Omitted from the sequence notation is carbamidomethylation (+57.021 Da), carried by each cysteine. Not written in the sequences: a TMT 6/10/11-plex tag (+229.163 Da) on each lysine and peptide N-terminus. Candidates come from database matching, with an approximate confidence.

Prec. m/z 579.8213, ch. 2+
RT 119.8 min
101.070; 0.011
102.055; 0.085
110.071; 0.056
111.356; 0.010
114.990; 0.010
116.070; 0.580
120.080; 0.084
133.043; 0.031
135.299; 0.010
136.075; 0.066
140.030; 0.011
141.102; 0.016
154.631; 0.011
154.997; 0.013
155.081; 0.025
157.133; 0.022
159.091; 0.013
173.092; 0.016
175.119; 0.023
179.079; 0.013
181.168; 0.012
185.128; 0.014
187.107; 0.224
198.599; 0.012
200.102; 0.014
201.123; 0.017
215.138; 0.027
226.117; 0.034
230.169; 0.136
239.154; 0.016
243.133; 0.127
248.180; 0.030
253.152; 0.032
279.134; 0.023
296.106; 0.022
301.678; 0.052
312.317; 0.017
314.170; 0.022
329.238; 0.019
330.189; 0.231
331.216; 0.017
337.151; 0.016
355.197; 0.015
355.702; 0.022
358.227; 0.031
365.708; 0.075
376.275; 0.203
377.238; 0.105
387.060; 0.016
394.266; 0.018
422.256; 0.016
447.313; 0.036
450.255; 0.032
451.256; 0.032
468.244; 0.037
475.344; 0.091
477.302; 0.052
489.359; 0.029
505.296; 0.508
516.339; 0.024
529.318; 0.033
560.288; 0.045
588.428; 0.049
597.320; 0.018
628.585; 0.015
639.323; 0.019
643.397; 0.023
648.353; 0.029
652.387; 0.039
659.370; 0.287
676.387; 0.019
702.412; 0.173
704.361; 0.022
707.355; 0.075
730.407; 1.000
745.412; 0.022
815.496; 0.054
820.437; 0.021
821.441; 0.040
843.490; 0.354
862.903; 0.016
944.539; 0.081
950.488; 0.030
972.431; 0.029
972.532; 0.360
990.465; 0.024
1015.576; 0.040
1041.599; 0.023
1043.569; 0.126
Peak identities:
- 101.070: Q immonium
- 102.055: E immonium
- 116.070: y1
- 120.080: F immonium
- 155.081: int PG
- 157.133: int AL-CO
- 185.128: int AL
- 187.107: y2
- 215.138: int LE-CO
- 226.117: int QP
- 230.169: tag ion
- 243.133: int LE
- 314.170: int ALE
- 377.238: b1
- 468.244: int PGALE
- 477.302: a2
- 505.296: b2
- 659.370: b4
- 702.412: a5
- 730.407: b5
- 815.496: a6
- 843.490: b6
- 944.539: a7
- 972.532: b7
- 1015.576: a8
- 1043.569: b8
Suggested sequence: FQPGALEAP (confidence 99%)
Chemical formula: C51[13C]4H84N11[15N]O15
Theoretical neutral mass: 1157.6284 Da
Share of listed intensity explained: 69%
Bonds covered: 7 of 8
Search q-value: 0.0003
Source protein: Mitogen-activated protein kinase (MAPK3, A0ABI7ZVT5)

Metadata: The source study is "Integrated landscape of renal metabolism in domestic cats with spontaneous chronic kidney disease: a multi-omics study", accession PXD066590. The sample was taken from Felis catus. Sample conditions: material: kidney cortex. Protein digestion was performed with trypsin. The peptides were measured on Orbitrap Fusion Lumos.